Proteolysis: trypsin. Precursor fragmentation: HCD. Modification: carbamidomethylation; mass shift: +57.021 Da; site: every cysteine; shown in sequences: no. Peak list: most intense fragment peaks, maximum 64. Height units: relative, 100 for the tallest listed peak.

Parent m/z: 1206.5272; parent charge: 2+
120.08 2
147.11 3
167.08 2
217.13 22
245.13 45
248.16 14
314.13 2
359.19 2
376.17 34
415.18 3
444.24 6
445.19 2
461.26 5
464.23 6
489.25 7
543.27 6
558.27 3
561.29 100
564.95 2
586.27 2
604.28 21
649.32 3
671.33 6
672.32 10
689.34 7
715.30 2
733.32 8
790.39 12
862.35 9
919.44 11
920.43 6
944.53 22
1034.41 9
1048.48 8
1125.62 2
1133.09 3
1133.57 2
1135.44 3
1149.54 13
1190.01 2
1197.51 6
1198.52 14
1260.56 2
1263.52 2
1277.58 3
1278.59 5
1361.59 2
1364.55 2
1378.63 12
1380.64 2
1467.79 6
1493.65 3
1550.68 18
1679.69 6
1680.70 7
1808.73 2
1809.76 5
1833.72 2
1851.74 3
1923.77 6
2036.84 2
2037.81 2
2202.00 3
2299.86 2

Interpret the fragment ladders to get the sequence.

The neutral mass is 2411.040 Da for the 2+ precursor at m/z 1206.5272.

y ladder, read from the C-terminal end, beginning with water plus a proton (19.018):
y1 147.11: +128.09 = K
y2 248.16: +101.05 = T
y4 464.23: +216.07 = maybe D + T, or E + S; order not shown
y5 561.29: +97.06 = P
y6 689.34: +128.05 = Q
y7 790.39: +101.05 = T
y8 919.44: +129.05 = E
y9 1048.48: +129.04 = E
y10 1149.54: +101.06 = T
y12 1378.63: +229.09 = maybe Q + T; order not shown
y13 1493.65: +115.02 = D
y14 1550.68: +57.03 = G
End of the y ladder to MH+: 861.37 = a gap of unknown composition

With a proton (1.007) as the starting point, the b ladder from the N-terminus reads:
b2 245.13: +244.12 = maybe F + P, or L/I + M; order not shown
b3 376.17: +131.04 = M
b4 489.25: +113.08 = L/I
b5 604.28: +115.03 = D
b6 733.32: +129.04 = E
b7 862.35: +129.03 = E
b9 1034.41: +172.06 = maybe D + G; order not shown
b10 1135.44: +101.03 = T
b12 1364.55: +229.11 = maybe Q + T; order not shown
b? 1851.74: +487.19 = a gap of unknown composition

The complement of y 1149.54 lies 128.07 from b 1135.44: Q

That gives [gap 244.12]MLDEEGDTQTEETQP[gap 216.07]TK; these steps do not settle the rest. L is written for L/I.

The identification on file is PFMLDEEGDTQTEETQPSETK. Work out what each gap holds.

Gap 244.12 -> PF (244.121)
Gap 216.07 -> SE (216.075)
Its calculated mass is 2411.032 Da, and the precursor gives 2411.040.

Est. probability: 0.99
What each peak is: imm. F 120.08 | y(1) 147.11 | a(2) 217.13 | b(2) 245.13 | y(2) 248.16 | int(PSE) 314.13 | y(3)-H2O 359.19 | b(3) 376.17 | int(PSET) 415.18 | a(4) 461.26 | y(4) 464.23 | b(4) 489.25 | y(5)-H2O 543.27 | y(5) 561.29 | b(5)-H2O 586.27 | b(5) 604.28 | y(6)-H2O 671.33 | y(6)-NH3 672.32 | y(6) 689.34 | b(6)-H2O 715.30 | b(6) 733.32 | y(7) 790.39 | b(7) 862.35 | y(8) 919.44 | b(9) 1034.41 | y(9) 1048.48 | b(10) 1135.44 | y(10) 1149.54 | parent-H2O++ 1197.51 | y(11)-NH3 1260.56 | b(11) 1263.52 | y(11) 1277.58 | y(12)-NH3 1361.59 | b(12) 1364.55 | y(12) 1378.63 | y(13) 1493.65 | y(14) 1550.68 | y(16) 1808.73 | b(16)-H2O 1833.72 | b(16) 1851.74 | y(17) 1923.77 | y(18) 2036.84